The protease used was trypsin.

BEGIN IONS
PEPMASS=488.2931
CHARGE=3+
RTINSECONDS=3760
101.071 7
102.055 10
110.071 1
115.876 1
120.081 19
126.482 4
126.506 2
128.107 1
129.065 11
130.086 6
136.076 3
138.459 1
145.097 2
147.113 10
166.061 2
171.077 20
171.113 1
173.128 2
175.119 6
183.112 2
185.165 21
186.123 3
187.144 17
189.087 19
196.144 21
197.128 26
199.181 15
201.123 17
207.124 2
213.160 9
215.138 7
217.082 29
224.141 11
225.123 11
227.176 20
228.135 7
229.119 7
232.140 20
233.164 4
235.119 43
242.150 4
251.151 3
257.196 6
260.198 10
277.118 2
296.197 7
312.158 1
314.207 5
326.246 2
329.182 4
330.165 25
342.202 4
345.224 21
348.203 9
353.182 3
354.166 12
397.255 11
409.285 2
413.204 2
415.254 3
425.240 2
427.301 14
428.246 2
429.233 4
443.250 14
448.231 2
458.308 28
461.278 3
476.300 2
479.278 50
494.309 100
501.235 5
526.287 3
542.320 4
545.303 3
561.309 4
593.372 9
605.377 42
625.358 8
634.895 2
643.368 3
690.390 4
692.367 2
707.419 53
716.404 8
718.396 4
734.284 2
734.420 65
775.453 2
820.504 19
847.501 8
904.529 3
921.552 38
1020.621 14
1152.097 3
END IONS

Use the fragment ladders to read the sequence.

Neutral mass 1461.857 Da (precursor m/z 488.2931, 3+).

The y series goes from the C-terminus, and its starting value is water plus a proton (19.018):
y1 147.113: +128.095 = K
y2 260.198: +113.085 = L/I
y3 397.255: +137.057 = H
y4 494.309: +97.054 = P
y5 593.372: +99.063 = V
y6 707.419: +114.047 = N
y7 820.504: +113.085 = L/I
y8 921.552: +101.048 = T
y9 1020.621: +99.069 = V
MH+ exceeds the last y ion by 442.24, corresponding to an unread stretch

b series, read from the N-terminus, beginning at a proton (1.007):
b2 217.082: +216.075 = maybe D + T, or E + S; order not shown
b3 330.165: +113.083 = L/I
b4 443.250: +113.085 = L/I
b5 542.320: +99.070 = V
b6 643.368: +101.048 = T

Combined: [gap 216.075]LLVTLNVPHLK. These steps give only the mass of each gap. I and L are not distinguished.

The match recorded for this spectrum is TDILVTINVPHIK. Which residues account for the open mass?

216.075 = TD (calculated 216.075)
The peptide's calculated mass is 1461.856 Da.

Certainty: 0.99
Peak annotations: 110.071 is immonium H, 130.086 is y1-NH3, 147.113 is y1, 189.087 is a2, 217.082 is b2, 260.198 is y2, 296.197 is int(LVT-H2O), 312.158 is b3-H2O, 314.207 is int(LVT), 326.246 is int(ILV), 329.182 is int(TIN), 330.165 is b3, 342.202 is int(DIL), 348.203 is int(PHI), 397.255 is y3, 415.254 is a4, 425.240 is b4-H2O, 443.250 is b4, 448.231 is int(NVPH), 461.278 is y8++, 476.300 is y4-H2O, 494.309 is y4, 542.320 is b5, 593.372 is y5, 625.358 is b6-H2O, 643.368 is b6, 690.390 is y6-NH3, 707.419 is y6, 820.504 is y7, 904.529 is y8-NH3, 921.552 is y8, 1020.621 is y9